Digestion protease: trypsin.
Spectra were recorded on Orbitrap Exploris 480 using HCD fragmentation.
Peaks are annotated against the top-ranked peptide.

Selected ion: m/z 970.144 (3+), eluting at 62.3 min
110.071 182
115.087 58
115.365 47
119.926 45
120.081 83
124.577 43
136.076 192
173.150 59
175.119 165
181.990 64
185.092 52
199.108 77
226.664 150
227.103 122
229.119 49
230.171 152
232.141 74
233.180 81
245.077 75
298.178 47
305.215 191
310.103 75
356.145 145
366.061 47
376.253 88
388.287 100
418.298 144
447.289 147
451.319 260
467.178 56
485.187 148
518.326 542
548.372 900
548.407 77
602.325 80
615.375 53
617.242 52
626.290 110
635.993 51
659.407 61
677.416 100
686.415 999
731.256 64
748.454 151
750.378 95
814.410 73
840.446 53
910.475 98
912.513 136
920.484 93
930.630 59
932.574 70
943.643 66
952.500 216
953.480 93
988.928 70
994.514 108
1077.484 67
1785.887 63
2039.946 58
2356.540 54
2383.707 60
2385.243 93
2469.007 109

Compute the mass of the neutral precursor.
The value is 2907.410 Da, the product of (m/z − 1.00728) and 3.

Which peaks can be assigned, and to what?
mz,ion
451.319,y1 +K[TMTpro]
548.372,y2 +P
677.416,y3 +E
748.454,y4 +A
932.574,y6 +LA
376.253,b1 +[TMTpro]-A
447.289,b2 +A
518.326,b3 +A
615.375,b4 +P
686.415,b5 +A
912.513,b7 +PE
659.407,y3-H2O
199.108,int PE-CO
227.103,int PE
245.077,int DE
356.145,int PEE
485.187,int PEEE
731.256,int PEEEMD
305.215,whole tag

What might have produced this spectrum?
[TMTpro]-AAAPAPEEEMDECEQALAAEPK[TMTpro]
Match probability: 99%

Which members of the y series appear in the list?
y1, y2, y3, y4 and y6.

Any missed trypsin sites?
Zero.

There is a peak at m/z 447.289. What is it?
The annotation at m/z 447.289 is b2, which stands for the first 2 residues (AA), charge 1+.

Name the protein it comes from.
Elongation factor 1-gamma (EEF1G, P26641), residues 254 to 275.